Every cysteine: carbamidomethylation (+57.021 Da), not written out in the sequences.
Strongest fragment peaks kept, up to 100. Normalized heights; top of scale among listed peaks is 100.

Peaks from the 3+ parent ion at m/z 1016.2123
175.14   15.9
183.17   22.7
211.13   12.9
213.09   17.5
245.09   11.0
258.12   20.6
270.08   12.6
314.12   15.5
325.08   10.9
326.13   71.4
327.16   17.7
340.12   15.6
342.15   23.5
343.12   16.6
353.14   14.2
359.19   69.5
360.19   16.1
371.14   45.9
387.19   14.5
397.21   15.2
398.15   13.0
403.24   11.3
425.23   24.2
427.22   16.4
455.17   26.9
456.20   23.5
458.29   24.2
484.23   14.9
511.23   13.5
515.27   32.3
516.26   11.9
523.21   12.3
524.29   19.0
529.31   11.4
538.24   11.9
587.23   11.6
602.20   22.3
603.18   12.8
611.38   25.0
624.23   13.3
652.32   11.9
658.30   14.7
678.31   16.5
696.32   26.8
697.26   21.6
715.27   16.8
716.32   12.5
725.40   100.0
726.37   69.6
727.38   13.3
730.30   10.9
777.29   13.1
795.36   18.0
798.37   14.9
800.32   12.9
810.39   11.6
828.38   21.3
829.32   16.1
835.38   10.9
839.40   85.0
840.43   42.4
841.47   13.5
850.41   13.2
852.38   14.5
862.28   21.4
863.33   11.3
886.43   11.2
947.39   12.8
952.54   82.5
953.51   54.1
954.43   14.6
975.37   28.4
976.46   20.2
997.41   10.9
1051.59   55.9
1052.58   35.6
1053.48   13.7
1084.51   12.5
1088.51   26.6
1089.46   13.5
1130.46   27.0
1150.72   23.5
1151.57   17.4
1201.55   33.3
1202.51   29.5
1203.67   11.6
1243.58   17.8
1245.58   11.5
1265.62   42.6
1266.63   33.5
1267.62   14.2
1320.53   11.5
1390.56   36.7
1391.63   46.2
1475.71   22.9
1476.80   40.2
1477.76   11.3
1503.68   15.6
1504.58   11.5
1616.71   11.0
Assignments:
- 725.40: y7
- 839.40: y8
- 952.54: y9
- 359.19: y3
- 1051.59: y10
- 953.51: y9 isotope
- 1265.62: y12
- 840.43: y8 isotope
- 1052.58: y10 isotope
- 1201.55: b10
- 515.27: y5
- 1202.51: b10 isotope
- 1088.51: b9
- 458.29: y4
- 1150.72: y11
- 342.15: y3-NH3
- 828.38: b7
- 258.12: y5 2+
- 1151.57: y11 isotope
- 360.19: y3 isotope
- 175.14: y1
- 1089.46: b9 isotope
- 516.26: y5 isotope
- 810.39: b7-H2O
- 245.09: y2-NH3
- 835.38: b15 2+
Candidate: ILPIEDM(+15.99)PYLPDGTPIDVVLNPLGVPSR, 99%
Modified residues: oxidation on M7; Molecular formula: C139H224N32O42S; Precursor error: +1.8 ppm; Backbone bonds with an ion: 14 of 27; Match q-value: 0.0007; Species: Trichodesmium erythraeum

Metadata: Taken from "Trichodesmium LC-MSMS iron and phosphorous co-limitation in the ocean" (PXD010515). Species: Trichodesmium erythraeum IMS101. Conditions of this sample: strain: IMS101. Protease for the digest: trypsin. Spectra were acquired on Orbitrap Fusion. MS2 resolution: low (0.5 m/z tolerance).